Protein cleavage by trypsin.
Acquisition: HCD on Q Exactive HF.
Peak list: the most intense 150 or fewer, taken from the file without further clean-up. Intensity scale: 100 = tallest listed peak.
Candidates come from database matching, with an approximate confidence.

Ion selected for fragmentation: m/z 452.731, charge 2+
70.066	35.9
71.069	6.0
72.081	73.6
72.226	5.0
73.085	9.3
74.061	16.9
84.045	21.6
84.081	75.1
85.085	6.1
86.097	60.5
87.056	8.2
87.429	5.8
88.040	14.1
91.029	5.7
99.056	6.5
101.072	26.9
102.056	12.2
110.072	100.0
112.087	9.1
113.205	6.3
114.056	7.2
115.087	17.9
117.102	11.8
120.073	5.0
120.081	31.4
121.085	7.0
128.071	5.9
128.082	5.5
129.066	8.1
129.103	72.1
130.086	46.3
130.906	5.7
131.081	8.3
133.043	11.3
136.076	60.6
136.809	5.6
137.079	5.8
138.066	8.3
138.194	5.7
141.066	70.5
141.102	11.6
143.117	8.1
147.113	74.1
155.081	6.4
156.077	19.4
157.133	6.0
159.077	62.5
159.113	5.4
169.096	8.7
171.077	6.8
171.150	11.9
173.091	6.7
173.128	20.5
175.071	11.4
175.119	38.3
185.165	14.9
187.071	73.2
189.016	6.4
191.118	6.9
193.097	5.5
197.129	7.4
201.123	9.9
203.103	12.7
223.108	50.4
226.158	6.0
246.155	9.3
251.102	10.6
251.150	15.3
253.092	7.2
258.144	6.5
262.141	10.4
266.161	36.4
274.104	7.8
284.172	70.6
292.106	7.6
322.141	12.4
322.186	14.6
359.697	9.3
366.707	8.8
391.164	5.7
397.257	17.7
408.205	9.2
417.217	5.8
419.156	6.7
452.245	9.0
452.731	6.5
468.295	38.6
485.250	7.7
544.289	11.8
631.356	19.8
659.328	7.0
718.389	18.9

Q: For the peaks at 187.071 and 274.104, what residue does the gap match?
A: The gap equals 87.033 and corresponds to serine (S), which has a residue mass of 87.032.

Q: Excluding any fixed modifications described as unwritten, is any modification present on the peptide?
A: Negative.

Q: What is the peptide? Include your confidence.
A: ADSYALHK
Confidence in the match: 99%

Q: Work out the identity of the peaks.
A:
- K-NH3 immonium, 84.081
- K-NH3 immonium iso1, 85.085
- L/I immonium, 86.097
- D immonium, 88.040
- H immonium, 110.072
- y(1)-H2O+, 129.103
- y(1)-NH3+, 130.086
- Y immonium, 136.076
- Y immonium iso1, 137.079
- y(1)+, 147.113
- a(2)+, 159.077
- b(2)+, 187.071
- y(2)-H2O+, 266.161
- b(3)+, 274.104
- y(2)+, 284.172
- int. SYA, 322.141
- int. ALH, 322.186
- y(6)++, 359.697
- y(3)+, 397.257
- y(7)-H2O++, 408.205
- b(4)-H2O+, 419.156
- parent++, 452.731
- y(4)+, 468.295
- int. YALH, 485.250
- y(5)+, 631.356
- y(6)+, 718.389